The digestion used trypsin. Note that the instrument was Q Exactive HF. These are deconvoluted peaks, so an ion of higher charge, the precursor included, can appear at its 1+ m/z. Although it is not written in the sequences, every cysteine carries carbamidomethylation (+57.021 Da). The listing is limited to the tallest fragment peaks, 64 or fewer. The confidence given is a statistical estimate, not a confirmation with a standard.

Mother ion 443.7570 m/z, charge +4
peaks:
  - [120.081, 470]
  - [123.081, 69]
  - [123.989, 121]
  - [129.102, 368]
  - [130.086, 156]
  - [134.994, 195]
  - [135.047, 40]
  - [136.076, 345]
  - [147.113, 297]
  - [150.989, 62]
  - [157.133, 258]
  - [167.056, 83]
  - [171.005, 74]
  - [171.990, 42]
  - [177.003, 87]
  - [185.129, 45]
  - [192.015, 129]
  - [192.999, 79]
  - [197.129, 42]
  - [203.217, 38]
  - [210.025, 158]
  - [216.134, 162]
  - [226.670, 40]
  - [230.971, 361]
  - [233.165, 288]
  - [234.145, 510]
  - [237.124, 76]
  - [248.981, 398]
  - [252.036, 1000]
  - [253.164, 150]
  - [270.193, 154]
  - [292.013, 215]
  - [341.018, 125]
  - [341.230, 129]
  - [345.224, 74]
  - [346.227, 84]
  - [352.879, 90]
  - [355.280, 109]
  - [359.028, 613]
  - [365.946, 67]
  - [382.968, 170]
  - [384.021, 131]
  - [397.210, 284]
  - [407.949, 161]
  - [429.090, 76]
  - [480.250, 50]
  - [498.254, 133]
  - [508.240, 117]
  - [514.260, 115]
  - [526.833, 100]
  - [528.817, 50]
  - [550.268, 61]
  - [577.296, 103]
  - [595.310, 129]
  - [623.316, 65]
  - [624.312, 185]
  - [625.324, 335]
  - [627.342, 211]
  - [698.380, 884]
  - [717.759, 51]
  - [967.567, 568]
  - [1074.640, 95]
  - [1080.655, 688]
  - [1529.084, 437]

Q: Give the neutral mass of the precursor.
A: Multiplying (m/z − 1.00728) by 4 gives a neutral mass of 1770.999 Da.

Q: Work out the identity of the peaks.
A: {"y1+": 147.113, "y2+": 234.145, "y3+": 397.210, "y4+": 498.254, "y5+": 595.310, "y9+": 1074.640, "b2+": 185.129, "b3+": 341.230, "b6+": 698.380, "b8+": 967.567, "b9+": 1080.655, "y1-H2O+": 129.102, "y1-NH3+": 130.086, "y2-H2O+": 216.134, "y4-H2O+": 480.250, "y5-H2O+": 577.296, "y9-H2O++": 528.817, "a2+": 157.133, "int(RLED)": 514.260, "immonium Y": 136.076}

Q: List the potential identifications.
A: ALRLEDLRIPPTYSK
Match probability: 99%